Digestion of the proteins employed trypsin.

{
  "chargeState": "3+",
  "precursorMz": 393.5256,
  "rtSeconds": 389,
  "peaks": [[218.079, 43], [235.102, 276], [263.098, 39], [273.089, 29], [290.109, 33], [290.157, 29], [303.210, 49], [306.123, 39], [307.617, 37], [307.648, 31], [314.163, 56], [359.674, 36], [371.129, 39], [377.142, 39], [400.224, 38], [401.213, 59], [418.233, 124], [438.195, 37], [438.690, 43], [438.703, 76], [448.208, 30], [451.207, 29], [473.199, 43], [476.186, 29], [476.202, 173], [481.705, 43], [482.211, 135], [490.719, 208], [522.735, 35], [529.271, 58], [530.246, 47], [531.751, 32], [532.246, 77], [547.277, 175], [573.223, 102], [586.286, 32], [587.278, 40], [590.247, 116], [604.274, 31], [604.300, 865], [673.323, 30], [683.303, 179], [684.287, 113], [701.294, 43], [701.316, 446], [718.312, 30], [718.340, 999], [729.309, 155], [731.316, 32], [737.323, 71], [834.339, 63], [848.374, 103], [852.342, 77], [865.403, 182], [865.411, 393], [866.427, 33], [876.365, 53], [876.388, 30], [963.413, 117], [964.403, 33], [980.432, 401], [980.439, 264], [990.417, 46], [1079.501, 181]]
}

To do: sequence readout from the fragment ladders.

Taking the precursor at m/z 393.5256 with its charge of 3+, we get a neutral mass of 1177.555 Da.

y series, read from the C-terminus, beginning at water plus a proton (19.018):
y2 303.210: +284.192 = a gap that could be K + R
y3 418.233: +115.023 = D
y4 547.277: +129.044 = E
y5 604.300: +57.023 = G
y6 718.340: +114.040 = N
y7 865.411: +147.071 = F
y8 980.439: +115.028 = D
y9 1079.501: +99.062 = V
How far from the last y ion to MH+? 99.06 = V

With a proton (1.007) as the starting point, the b ladder from the N-terminus reads:
b? 314.163: +313.156 = a gap, left open
b? 876.365: +562.202 = a gap, left open
What is left from the last b ion to MH+ less water: 284.19 = a gap that could be K + R

Combined: VVDFNGED(284.192 Da). These steps give only the mass of each gap.

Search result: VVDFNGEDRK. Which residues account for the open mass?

The gap of 284.192 is RK, calculated 284.196.
Its calculated mass is 1177.573 Da, and the precursor gives 1177.555.

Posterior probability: 0.99
Fragment assignments: y(6) 718.340 | y(5) 604.300 | y(6)-NH3 701.316 | y(7) 865.411 | y(8) 980.439 | y(8) 2+ 490.719 | y(9) 1079.501 | y(4) 547.277 | y(8)-NH3 2+ 482.211 | y(3) 418.233 | y(8)-NH3 963.413 | y(7)-NH3 848.374 | y(3)-NH3 401.213 | y(4)-H2O 529.271 | b(3) 314.163 | b(8) 876.365 | y(2) 303.210 | y(4)-NH3 530.246 | y(5)-NH3 587.278 | internal DF 263.098 | internal DFN 377.142 | y(3)-H2O 400.224 | y(6) 2+ 359.674 | y(5)-H2O 586.286